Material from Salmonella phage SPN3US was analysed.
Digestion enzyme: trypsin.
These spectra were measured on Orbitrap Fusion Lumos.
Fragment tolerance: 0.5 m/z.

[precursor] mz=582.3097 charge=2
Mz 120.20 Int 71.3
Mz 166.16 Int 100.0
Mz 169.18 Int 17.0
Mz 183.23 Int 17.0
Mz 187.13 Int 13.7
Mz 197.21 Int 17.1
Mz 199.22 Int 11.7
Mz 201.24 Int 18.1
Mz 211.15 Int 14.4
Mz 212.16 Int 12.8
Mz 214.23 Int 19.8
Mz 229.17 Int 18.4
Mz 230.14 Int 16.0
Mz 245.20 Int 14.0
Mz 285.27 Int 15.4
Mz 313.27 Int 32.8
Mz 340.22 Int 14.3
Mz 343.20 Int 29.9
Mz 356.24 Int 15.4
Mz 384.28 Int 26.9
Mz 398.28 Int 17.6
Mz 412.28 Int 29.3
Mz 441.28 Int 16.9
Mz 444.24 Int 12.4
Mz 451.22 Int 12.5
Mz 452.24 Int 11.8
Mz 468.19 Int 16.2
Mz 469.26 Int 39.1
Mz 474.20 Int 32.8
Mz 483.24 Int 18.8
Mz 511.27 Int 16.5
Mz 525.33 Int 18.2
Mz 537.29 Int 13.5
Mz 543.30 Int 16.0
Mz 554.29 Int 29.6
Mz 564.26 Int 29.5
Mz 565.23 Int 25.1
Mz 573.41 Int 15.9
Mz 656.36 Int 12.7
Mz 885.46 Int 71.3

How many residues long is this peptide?
The peptide has 11 residues.

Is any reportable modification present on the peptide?
The answer is no.

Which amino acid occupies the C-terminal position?
Phenylalanine [F].

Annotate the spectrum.
166.16: y1 +F
313.27: b4
412.28: b5 +V
543.30: b6 +M
656.36: b7 +L
885.46: b9 +ND
525.33: b6-H2O
285.27: a4
573.41: precursor-H2O^2+
120.20: Imm-F

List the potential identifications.
VGVGVMLNDIF
Estimated confidence: 0.98

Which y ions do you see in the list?
y1.